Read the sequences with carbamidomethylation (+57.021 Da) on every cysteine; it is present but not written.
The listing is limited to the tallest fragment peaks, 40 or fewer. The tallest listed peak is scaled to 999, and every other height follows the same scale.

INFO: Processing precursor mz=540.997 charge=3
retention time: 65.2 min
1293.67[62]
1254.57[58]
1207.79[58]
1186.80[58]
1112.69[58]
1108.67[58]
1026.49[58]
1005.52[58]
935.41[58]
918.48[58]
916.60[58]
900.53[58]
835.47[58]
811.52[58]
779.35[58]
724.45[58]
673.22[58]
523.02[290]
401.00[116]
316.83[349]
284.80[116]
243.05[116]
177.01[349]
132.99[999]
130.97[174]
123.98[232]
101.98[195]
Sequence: no reliable match

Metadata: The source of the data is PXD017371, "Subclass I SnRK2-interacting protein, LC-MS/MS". Species of origin: Arabidopsis thaliana. Sample details: material: seedlings, GFP immunoprecipitate; extract: anti-GFP co-immunoprecipitation. The peptides result from digestion with trypsin. MS/MS acquired on TripleTOF 5600.